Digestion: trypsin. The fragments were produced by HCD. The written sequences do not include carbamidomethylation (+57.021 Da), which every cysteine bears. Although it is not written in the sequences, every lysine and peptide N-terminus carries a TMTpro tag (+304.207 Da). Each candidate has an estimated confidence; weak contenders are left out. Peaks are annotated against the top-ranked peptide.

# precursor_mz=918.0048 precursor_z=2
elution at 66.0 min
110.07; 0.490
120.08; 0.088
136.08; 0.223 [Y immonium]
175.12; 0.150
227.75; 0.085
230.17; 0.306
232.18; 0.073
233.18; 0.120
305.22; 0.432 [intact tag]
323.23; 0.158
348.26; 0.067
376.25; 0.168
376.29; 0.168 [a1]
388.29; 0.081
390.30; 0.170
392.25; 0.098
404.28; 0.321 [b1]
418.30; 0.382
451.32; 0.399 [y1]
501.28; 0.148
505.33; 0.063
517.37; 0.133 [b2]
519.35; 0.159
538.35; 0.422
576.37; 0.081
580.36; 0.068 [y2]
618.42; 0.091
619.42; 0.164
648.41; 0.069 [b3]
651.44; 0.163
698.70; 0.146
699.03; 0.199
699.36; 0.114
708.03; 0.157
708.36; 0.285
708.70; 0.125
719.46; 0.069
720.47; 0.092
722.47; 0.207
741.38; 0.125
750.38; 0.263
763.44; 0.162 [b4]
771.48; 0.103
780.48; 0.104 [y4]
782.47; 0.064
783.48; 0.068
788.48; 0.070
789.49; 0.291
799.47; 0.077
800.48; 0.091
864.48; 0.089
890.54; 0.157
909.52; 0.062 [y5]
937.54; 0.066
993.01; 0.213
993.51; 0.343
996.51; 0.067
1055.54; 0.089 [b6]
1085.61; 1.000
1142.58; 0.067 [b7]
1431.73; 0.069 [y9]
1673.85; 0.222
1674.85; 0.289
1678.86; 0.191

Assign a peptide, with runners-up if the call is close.
- VIMDYESLEK (0.90)